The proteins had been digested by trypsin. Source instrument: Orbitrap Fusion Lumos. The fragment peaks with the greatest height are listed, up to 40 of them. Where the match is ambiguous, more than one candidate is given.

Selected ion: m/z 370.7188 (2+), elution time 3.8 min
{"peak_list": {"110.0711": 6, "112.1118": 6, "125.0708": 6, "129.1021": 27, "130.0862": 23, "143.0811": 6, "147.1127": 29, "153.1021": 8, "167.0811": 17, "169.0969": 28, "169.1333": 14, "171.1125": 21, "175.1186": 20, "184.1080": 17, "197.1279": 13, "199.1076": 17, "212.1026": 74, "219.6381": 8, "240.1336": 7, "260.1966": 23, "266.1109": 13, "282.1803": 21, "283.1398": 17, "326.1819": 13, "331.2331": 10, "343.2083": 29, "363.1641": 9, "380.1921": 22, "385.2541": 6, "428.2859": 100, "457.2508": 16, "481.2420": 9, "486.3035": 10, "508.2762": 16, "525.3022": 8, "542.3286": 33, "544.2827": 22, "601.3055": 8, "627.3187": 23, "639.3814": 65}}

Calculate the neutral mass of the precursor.
(m/z − 1.00728) × 2 = 739.423 Da.

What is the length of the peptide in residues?
Its length is 7 residues.

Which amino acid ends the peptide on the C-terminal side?
K (lysine).

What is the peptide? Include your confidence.
TPNPALK
Est. probability: 0.99
Next best: none in contention

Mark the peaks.
129.1021 y1-H2O, 130.0862 y1-NH3, 147.1127 y1, 169.0969 int PA, 171.1125 a2, 184.1080 int PN-CO, 199.1076 b2, 212.1026 int PN, 260.1966 y2, 282.1803 int PAL, 283.1398 int NPA, 331.2331 y3, 380.1921 int PNPA, 428.2859 y4, 481.2420 b5, 525.3022 y5-NH3, 542.3286 y5, 639.3814 y6

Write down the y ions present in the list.
y1, y2, y3, y4, y5 and y6.

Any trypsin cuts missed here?
Count: 0.